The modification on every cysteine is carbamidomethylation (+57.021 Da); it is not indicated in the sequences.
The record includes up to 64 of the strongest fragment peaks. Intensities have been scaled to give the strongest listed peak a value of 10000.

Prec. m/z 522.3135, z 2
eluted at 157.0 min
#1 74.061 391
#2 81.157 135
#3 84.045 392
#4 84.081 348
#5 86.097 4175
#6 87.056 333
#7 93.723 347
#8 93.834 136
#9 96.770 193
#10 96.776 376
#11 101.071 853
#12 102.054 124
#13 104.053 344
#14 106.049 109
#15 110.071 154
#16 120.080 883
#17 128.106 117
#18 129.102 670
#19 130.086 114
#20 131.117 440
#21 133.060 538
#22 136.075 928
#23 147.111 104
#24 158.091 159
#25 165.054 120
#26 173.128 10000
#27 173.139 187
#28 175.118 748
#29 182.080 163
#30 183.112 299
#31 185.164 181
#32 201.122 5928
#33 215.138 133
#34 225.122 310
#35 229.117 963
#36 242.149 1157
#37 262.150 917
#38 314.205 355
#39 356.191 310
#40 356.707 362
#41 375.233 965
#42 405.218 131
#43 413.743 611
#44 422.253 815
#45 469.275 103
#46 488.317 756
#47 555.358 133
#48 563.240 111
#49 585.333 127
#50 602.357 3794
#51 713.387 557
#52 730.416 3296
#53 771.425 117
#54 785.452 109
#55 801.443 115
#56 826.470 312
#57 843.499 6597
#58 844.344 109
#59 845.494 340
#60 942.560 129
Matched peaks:
m/z 175.118: y1+
m/z 262.150: y2+
m/z 375.233: y3+
m/z 488.317: y4+
m/z 602.357: y5+
m/z 730.416: y6+
m/z 843.499: y7+
m/z 422.253: y7++
m/z 942.560: y8+
m/z 201.122: b2+
m/z 314.205: b3+
m/z 158.091: y1-NH3+
m/z 585.333: y5-NH3+
m/z 713.387: y6-NH3+
m/z 356.707: y6-H2O++
m/z 826.470: y7-NH3+
m/z 413.743: y7-NH3++
m/z 183.112: b2-H2O+
m/z 74.061: a1+
m/z 173.128: a2+
m/z 242.149: internal LQ
m/z 356.191: internal LQN
m/z 469.275: internal LQNL
m/z 84.045: immonium Q-NH3
m/z 86.097: immonium L/I
m/z 87.056: immonium N
m/z 101.071: immonium Q
Peptide: TVLQNLISR
Assignment confidence: high, 99%
Runners-up: none close
Precursor mass error: -1.0 ppm | Matched intensity: 83% | Bonds covered: 8 of 8 | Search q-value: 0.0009 | Measured neutral mass: 1042.612 Da | Stretches of unproven order: none

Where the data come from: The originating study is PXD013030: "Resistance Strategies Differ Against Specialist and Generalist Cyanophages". The sample: organism: Synechococcus; treatment: cyanophage infection. Digestion protease: trypsin. Acquisition details: instrument Q Exactive, fragmentation HCD.